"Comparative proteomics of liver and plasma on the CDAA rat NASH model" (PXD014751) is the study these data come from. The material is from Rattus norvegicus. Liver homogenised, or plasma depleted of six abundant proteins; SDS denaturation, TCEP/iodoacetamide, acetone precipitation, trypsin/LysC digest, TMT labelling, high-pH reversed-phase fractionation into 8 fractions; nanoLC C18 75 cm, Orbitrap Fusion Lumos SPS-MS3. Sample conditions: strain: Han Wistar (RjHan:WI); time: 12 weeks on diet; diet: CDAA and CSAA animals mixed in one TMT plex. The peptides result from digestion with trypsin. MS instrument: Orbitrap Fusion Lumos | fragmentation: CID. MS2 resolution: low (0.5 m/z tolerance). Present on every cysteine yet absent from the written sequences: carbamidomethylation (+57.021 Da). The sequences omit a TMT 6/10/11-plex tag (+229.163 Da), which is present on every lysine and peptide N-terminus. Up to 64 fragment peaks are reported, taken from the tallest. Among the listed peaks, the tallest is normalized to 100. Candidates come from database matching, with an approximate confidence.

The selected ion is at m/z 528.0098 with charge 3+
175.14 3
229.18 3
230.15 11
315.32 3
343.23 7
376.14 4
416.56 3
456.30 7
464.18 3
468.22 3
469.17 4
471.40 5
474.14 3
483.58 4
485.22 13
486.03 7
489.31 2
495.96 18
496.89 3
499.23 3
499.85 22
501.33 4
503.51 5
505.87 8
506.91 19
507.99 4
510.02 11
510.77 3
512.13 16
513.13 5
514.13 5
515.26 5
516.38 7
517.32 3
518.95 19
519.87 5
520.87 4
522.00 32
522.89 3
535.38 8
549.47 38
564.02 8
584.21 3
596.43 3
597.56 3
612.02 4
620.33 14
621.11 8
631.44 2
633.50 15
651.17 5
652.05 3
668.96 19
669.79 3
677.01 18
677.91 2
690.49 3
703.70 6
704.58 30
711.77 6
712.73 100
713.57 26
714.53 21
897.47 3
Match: LLANKVPAAAR
Chance of being right: 99%
PTMs: only the fixed ones
Molecular formula: C66[13C]8H130N18[15N]2O17
Precursor error: -3.5 ppm
Bond coverage: 8 of 10
Protein match: Large ribosomal subunit protein uL10 (Rplp0, P19945)
Location: 102-112
Precursor neutral mass: 1581.008 Da
Residues whose order the peaks leave open: A3-N4, P7-A8
Matched peaks: 175.14 [y1], 315.32 [a1], 343.23 [b1], 456.30 [b2], 471.40 [y7++], 485.22 [y5], 499.85 [b5++], 522.00 [precursor-H2O+++], 549.47 [b6++], 564.02 [y9++], 584.21 [y6], 620.33 [y10++], 633.50 [b8++], 668.96 [b9++], 704.58 [b10++]